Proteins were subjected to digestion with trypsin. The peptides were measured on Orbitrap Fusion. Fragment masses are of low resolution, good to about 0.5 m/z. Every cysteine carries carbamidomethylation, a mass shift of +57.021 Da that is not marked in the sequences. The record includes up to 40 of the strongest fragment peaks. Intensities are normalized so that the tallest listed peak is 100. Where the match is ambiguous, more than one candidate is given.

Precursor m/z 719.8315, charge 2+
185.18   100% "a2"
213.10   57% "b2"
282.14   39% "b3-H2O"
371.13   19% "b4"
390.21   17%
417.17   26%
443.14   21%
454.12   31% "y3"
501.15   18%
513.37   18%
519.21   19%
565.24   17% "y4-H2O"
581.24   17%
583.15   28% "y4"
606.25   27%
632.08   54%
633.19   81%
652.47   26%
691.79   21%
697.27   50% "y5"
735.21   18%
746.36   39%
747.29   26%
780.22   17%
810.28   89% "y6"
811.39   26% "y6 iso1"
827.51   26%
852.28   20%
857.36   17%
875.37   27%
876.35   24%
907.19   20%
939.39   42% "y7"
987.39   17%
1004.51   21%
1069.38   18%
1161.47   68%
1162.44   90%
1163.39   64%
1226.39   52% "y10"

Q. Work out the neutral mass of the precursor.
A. Subtract 1.00728 from the m/z and multiply the result by 2: 1437.648 Da.

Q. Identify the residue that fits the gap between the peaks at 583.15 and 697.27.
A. Delta = 114.12; match: asparagine (N) (residue mass 114.04).

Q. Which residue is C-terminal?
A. K = lysine.

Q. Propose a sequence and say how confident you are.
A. VLSAEEINECM(ox)K
Confidence in the match: secure, 99%
Lower-ranked matches: -

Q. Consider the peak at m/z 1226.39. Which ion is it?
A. Ion: y10. m/z: 1226.39. Corresponds to the last 10 residues (SAEEINECMK), charge 1+.

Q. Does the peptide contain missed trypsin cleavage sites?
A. Missed cleavages: none.

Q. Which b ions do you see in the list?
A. b2 and b4.